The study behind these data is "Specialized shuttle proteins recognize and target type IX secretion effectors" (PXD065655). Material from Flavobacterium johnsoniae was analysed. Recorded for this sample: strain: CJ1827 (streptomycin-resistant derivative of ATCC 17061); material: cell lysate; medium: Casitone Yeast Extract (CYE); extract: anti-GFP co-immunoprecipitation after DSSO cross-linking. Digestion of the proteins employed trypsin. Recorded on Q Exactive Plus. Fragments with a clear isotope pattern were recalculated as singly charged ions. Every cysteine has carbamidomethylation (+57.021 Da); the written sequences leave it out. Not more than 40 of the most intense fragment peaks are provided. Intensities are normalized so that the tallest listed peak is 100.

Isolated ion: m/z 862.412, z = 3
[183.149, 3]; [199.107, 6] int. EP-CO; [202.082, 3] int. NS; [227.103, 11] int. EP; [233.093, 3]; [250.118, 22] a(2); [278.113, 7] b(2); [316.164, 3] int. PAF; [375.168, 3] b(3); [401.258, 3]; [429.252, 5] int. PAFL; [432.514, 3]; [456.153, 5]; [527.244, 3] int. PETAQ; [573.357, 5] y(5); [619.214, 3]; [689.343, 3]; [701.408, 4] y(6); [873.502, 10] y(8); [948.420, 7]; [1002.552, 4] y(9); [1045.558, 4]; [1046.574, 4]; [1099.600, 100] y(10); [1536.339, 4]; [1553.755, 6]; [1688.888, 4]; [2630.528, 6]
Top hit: NYPAFLMGDFNSEPETAQIAEIK [90%]
Chemical formula: C116H173N27O38S | Monoisotopic mass: 2584.2156 Da | Matched intensity: 77% | Backbone bonds with an ion: 7 of 22 | Protein: Endonuclease/Exonuclease/phosphatase family protein (SAMN05444388_101368, A0A1M5GDV7) | Position in protein: 24-46 | Species: Flavobacterium johnsoniae | Measured neutral mass: 2584.214 Da | Order not shown by the fragments: N1-Y2, A4-E13, T16-A17, I19-K23